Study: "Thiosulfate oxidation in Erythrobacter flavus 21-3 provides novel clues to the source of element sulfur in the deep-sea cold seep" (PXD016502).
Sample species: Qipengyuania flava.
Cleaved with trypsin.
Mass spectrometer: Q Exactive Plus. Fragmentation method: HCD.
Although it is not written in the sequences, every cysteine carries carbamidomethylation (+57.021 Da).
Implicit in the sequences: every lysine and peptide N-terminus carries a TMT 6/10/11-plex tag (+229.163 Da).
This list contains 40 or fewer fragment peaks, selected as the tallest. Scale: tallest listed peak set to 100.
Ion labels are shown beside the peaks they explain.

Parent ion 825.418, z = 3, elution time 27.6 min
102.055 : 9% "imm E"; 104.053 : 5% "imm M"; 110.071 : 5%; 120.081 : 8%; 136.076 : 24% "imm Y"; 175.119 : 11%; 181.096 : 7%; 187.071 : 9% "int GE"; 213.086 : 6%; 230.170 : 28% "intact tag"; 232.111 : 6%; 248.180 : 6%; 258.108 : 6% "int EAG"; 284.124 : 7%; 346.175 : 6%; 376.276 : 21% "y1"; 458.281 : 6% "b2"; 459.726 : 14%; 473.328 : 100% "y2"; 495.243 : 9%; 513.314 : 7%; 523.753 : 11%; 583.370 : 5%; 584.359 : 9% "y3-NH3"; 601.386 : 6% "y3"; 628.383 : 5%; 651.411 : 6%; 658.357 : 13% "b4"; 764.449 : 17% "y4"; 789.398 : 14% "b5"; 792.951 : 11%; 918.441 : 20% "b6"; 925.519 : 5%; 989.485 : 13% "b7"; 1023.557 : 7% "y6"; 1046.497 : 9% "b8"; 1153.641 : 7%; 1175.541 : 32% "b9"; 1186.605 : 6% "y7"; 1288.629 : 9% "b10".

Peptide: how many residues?
It contains 17 residues.

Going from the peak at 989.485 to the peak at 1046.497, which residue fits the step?
That is a gap of 57.012, so it matches glycine (G) (residue mass 57.021).

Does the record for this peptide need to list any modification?
No, nothing to report.

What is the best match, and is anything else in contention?
IDEAMEAGEIYCVYQPK
Conf.: 0.99